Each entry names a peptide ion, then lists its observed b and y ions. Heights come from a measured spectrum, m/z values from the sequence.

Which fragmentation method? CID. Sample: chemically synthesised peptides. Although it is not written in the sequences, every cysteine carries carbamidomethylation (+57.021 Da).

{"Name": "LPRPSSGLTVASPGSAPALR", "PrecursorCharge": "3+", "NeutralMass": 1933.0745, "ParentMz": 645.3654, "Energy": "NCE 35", "m_z": [228.650, 232.653, 276.169, 288.203, 336.195, 348.195, 359.240, 367.245, 384.722, 404.737, 428.238, 455.261, 456.293, 463.756, 504.795, 513.291, 527.330, 540.314, 551.330, 563.814, 583.830, 614.362, 620.356, 632.356, 638.362, 660.867, 671.383, 692.383, 695.383, 704.383, 739.902, 768.436, 784.426, 788.428, 808.468, 823.947, 855.468, 862.476, 880.489, 909.515, 926.505, 1008.584, 1025.574, 1079.621, 1126.621, 1166.653, 1320.727, 1478.796], "RelativeIntensity": [0.4, 0.1, 0.1, 0.3, 0.1, 0.2, 0.7, 1.0, 50.4, 1.2, 11.6, 11.5, 17.2, 1.8, 17.2, 1.8, 11.3, 25.9, 0.6, 1.6, 100.0, 8.2, 0.2, 6.4, 0.4, 3.8, 16.2, 0.1, 5.5, 7.6, 15.8, 88.8, 0.8, 0.3, 4.2, 0.2, 29.2, 0.2, 2.5, 8.8, 16.4, 9.3, 1.0, 7.1, 0.2, 12.9, 0.1, 0.1], "ann": ["y4 2+", "b4 2+", "b5 2+", "y2", "y7 2+", "b7 2+", "y3", "b3", "y8 2+", "b8 2+", "y9 2+", "b9 2+", "y4", "y10 2+", "b10 2+", "y11 2+", "y5", "b11 2+", "b5", "y12 2+", "b12 2+", "y6", "y13 2+", "b13 2+", "b6", "b14 2+", "y7", "y15 2+", "b7", "b15 2+", "b16 2+", "y8", "y17 2+", "b17 2+", "b8", "b18 2+", "y9", "y18 2+", "b19 2+", "b9", "y10", "b10", "y11", "b11", "y12", "b12", "b14", "b16"]}

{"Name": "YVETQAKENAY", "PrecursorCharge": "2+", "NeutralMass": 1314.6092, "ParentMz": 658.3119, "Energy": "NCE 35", "m_z": [253.118, 263.139, 348.172, 367.161, 392.182, 412.201, 475.235, 493.229, 496.204, 527.246, 532.256, 567.775, 621.288, 624.299, 692.325, 695.336, 820.420, 823.394, 924.442, 949.463, 1053.485, 1063.505, 1134.543, 1152.553], "RelativeIntensity": [7.7, 23.4, 0.1, 2.3, 13.7, 3.4, 3.8, 10.4, 4.1, 3.6, 12.6, 100.0, 19.1, 23.0, 21.5, 41.1, 6.1, 15.0, 28.5, 8.7, 43.8, 15.4, 17.6, 1.8], "ann": ["y2", "b2", "y6 2+", "y3", "b3", "y7 2+", "b8 2+", "b4", "y4", "y9 2+", "b9 2+", "b10 2+", "b5", "y5", "b6", "y6", "b7", "y7", "y8", "b8", "y9", "b9", "b10", "y10"]}

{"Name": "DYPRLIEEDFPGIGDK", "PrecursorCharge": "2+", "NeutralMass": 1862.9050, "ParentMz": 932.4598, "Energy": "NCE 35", "m_z": [262.140, 279.098, 319.161, 376.150, 432.245, 489.232, 489.267, 532.251, 586.320, 610.296, 645.336, 666.838, 688.330, 733.388, 744.888, 758.420, 773.383, 793.415, 848.415, 874.946, 887.462, 977.457, 1016.505, 1106.500, 1131.532, 1219.584, 1278.600, 1332.668, 1375.653, 1432.674, 1488.769, 1545.758, 1585.822, 1602.780, 1717.807], "RelativeIntensity": [0.1, 0.1, 3.0, 0.1, 1.1, 2.4, 2.4, 0.8, 11.6, 0.2, 0.5, 0.3, 0.6, 26.0, 1.0, 2.4, 1.6, 10.1, 3.8, 100.0, 6.1, 4.1, 10.2, 2.7, 29.1, 1.4, 13.1, 1.2, 0.6, 1.9, 0.5, 4.7, 0.3, 1.9, 4.1], "ann": ["y2", "b2", "y3", "b3", "y4", "y9 2+", "y5", "b4", "y6", "y11 2+", "b5", "y12 2+", "b11 2+", "y7", "y13 2+", "b6", "b13 2+", "y14 2+", "y8", "y15 2+", "b7", "y9", "b8", "y10", "b9", "y11", "b10", "y12", "b11", "b12", "y13", "b13", "y14", "b14", "b15"]}

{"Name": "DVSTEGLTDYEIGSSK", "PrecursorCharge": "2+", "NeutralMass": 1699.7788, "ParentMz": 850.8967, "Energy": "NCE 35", "m_z": [302.135, 321.177, 378.198, 403.182, 449.711, 491.282, 500.235, 532.225, 585.288, 589.246, 620.325, 649.809, 700.333, 702.330, 743.849, 783.388, 793.383, 803.378, 898.415, 918.405, 999.463, 1081.468, 1112.547, 1169.568, 1210.511, 1298.611, 1323.595, 1380.617, 1399.659, 1467.649, 1486.691, 1554.681], "RelativeIntensity": [1.8, 4.8, 18.9, 1.1, 0.1, 18.6, 0.4, 6.6, 3.7, 4.6, 15.7, 3.0, 7.4, 25.9, 36.3, 18.5, 2.1, 14.3, 40.5, 8.4, 100.0, 8.6, 17.5, 71.2, 16.8, 20.3, 24.5, 10.8, 7.9, 7.0, 5.1, 1.7], "ann": ["b3", "y3", "y4", "b4", "y8 2+", "y5", "y9 2+", "b5", "y11 2+", "b6", "y6", "y12 2+", "y13 2+", "b7", "y14 2+", "y7", "y15 2+", "b8", "y8", "b9", "y9", "b10", "y10", "y11", "b11", "y12", "b12", "b13", "y13", "b14", "y14", "b15"]}

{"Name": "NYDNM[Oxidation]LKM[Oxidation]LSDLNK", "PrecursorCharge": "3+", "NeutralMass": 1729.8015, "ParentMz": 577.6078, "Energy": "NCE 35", "m_z": [245.137, 261.156, 278.114, 288.653, 345.195, 374.240, 393.140, 418.713, 448.203, 482.760, 489.267, 507.183, 521.720, 612.820, 621.778, 669.841, 679.292, 689.383, 727.355, 735.834, 767.303, 808.887, 836.418, 895.398, 964.513, 1042.433, 1155.517, 1224.633, 1242.549], "RelativeIntensity": [2.9, 3.2, 6.6, 0.7, 1.4, 4.9, 2.0, 2.1, 2.1, 6.0, 4.3, 1.7, 5.9, 1.7, 0.9, 11.8, 2.2, 6.1, 100.0, 3.1, 2.0, 8.1, 3.7, 2.5, 0.1, 0.6, 0.1, 0.1, 0.1], "ann": ["y4 2+", "y2", "b2", "y5 2+", "y6 2+", "y3", "b3", "y7 2+", "b7 2+", "y8 2+", "y4", "b4", "b8 2+", "y10 2+", "b10 2+", "y11 2+", "b11 2+", "y6", "y12 2+", "b12 2+", "b6", "y13 2+", "y7", "b7", "y8", "b8", "b9", "y10", "b10"]}

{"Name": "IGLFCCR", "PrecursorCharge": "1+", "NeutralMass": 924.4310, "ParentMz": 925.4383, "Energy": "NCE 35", "m_z": [284.197, 335.150, 431.265, 495.180, 591.296, 642.249, 751.327, 755.333, 812.354], "RelativeIntensity": [20.5, 80.6, 45.8, 74.0, 81.2, 85.9, 66.8, 100.0, 66.6], "ann": ["b3", "y2", "b4", "y3", "b5", "y4", "b6", "y5", "y6"]}

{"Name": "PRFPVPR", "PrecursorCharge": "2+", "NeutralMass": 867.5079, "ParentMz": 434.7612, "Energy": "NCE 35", "m_z": [175.119, 234.650, 254.161, 272.172, 299.179, 308.184, 371.240, 386.235, 401.230, 468.293, 498.282, 597.351, 615.361, 694.404, 771.462], "RelativeIntensity": [16.8, 3.7, 45.6, 19.0, 2.7, 1.9, 19.8, 16.7, 14.1, 55.2, 5.0, 73.7, 100.0, 20.0, 1.5], "ann": ["y1", "y4 2+", "b2", "y2", "b5 2+", "y5 2+", "y3", "y6 2+", "b3", "y4", "b4", "b5", "y5", "b6", "y6"]}

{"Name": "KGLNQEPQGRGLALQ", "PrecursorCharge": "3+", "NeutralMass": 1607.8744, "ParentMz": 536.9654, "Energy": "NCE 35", "m_z": [186.124, 260.160, 271.158, 299.208, 329.206, 331.198, 335.680, 357.716, 384.206, 413.251, 421.746, 444.282, 448.235, 470.272, 476.746, 501.303, 541.309, 554.797, 583.307, 598.823, 639.849, 655.844, 657.404, 670.352, 675.368, 712.386, 714.426, 731.910, 740.897, 767.405, 842.484, 895.463, 939.537, 952.485, 1108.586], "RelativeIntensity": [0.1, 4.6, 0.2, 0.3, 0.1, 2.8, 1.4, 0.5, 0.5, 0.3, 0.1, 0.7, 1.7, 5.4, 0.5, 1.2, 0.4, 2.1, 0.6, 0.3, 13.4, 0.3, 0.2, 5.2, 29.6, 0.3, 2.6, 100.0, 2.0, 0.3, 0.3, 0.2, 1.0, 0.1, 0.1], "ann": ["b2", "y2", "b5 2+", "b3", "y6 2+", "y3", "b6 2+", "y7 2+", "b7 2+", "b4", "y8 2+", "y4", "b8 2+", "y9 2+", "b9 2+", "y5", "b5", "b10 2+", "b11 2+", "y11 2+", "b12 2+", "y12 2+", "y6", "b6", "b13 2+", "y13 2+", "y7", "b14 2+", "y14 2+", "b7", "y8", "b8", "y9", "b9", "b10"]}

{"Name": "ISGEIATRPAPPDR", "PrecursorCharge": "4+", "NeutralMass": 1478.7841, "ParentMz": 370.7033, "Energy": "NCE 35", "m_z": [175.119, 194.103, 201.123, 242.629, 258.145, 270.152, 278.148, 290.146, 303.835, 327.514, 365.209, 387.187, 387.199, 408.223, 414.732, 427.230, 455.249, 456.241, 463.259, 484.251, 490.767, 498.777, 500.271, 547.304, 547.309, 555.289, 571.309, 640.341, 652.341, 653.344, 672.356, 683.857, 828.457, 980.527], "RelativeIntensity": [3.4, 1.4, 2.8, 17.9, 0.7, 3.4, 0.2, 3.1, 0.3, 21.9, 0.5, 81.7, 81.7, 0.2, 0.2, 1.1, 6.2, 2.0, 0.8, 4.9, 100.0, 9.7, 2.4, 0.4, 0.4, 0.2, 0.5, 0.2, 0.1, 0.1, 0.1, 0.1, 0.1, 0.1], "ann": ["y1", "y3 2+", "b2", "y4 2+", "b3", "y7 3+", "y5 2+", "y2", "y8 3+", "y9 3+", "y10 3+", "b4", "y3", "y11 3+", "b8 2+", "y12 3+", "y8 2+", "y13 3+", "b9 2+", "y4", "y9 2+", "b10 2+", "b5", "b11 2+", "y10 2+", "y5", "b6", "y12 2+", "y6", "b13 2+", "b7", "y13 2+", "b8", "y9"]}